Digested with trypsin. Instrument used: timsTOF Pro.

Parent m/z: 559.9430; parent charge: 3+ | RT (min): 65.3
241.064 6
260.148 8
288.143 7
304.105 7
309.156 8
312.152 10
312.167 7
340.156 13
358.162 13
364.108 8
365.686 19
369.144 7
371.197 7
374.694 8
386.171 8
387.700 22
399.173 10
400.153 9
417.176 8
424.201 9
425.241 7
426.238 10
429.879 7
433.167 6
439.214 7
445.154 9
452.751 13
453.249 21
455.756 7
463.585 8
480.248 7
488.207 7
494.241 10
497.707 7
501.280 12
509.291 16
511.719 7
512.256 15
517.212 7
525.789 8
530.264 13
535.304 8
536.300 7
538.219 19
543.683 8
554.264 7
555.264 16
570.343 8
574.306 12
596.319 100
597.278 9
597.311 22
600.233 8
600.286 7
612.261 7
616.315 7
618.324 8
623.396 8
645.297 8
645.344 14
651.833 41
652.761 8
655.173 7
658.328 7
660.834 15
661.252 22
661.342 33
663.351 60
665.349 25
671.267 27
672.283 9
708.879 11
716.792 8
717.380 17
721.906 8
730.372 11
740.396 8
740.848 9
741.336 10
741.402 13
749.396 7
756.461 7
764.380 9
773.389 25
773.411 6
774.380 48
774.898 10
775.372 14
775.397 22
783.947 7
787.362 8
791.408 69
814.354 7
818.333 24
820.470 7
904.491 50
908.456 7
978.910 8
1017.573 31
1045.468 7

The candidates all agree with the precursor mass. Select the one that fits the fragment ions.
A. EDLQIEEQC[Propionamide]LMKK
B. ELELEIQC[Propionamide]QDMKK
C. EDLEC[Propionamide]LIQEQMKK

Selected: C, EDLEC[Propionamide]LIQEQMKK. A count of matched b and y ions gives 4 for A, 2 for B and 12 for C.

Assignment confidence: 99%
Fragment matches:
| m/z | ion |
|---|---|
| 663.351 | y5+ |
| 791.408 | y6+ |
| 904.491 | y7+ |
| 452.751 | y7++ |
| 1017.573 | y8+ |
| 509.291 | y8++ |
| 596.319 | y9++ |
| 660.834 | y10++ |
| 717.380 | y11++ |
| 774.898 | y12++ |
| 358.162 | b3+ |
| 661.252 | b5+ |
| 645.344 | y5-H2O+ |
| 773.389 | y6-H2O+ |
| 774.380 | y6-NH3+ |
| 387.700 | y6-NH3++ |
| 651.833 | y10-H2O++ |
| 340.156 | b3-H2O+ |
| 554.264 | prec-NH3+++ |
| 517.212 | QEQM internal |
| 530.264 | LEC[Propionamide]L internal |